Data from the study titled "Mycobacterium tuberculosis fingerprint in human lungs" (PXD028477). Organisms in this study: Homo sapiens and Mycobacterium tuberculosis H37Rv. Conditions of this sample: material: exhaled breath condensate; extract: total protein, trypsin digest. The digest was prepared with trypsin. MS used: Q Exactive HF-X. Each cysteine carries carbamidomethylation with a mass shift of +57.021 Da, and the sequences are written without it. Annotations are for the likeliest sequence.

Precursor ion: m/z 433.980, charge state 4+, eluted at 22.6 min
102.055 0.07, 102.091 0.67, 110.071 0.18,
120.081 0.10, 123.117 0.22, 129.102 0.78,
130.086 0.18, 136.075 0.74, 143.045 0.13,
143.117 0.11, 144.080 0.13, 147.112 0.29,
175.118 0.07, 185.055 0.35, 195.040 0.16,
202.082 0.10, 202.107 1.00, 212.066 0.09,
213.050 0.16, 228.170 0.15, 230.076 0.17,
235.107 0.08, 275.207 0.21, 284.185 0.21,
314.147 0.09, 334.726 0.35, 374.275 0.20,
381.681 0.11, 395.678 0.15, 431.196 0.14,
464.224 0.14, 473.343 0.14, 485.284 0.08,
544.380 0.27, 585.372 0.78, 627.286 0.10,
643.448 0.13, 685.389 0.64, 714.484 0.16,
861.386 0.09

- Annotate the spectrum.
  147.112 y1 +K
275.207 y2 +K
374.275 y3 +V
473.343 y4 +V
544.380 y5 +A
643.448 y6 +V
714.484 y7 +A
230.076 b2 +DN
129.102 y1-H2O
130.086 y1-NH3
212.066 b2-H2O
213.050 b2-NH3
202.082 a2
464.224 PQTH internal
627.286 PQTHY internal
110.071 imm(H)
136.075 imm(Y)

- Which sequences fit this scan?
  DNPQTHYYAVAVVKK (0.99)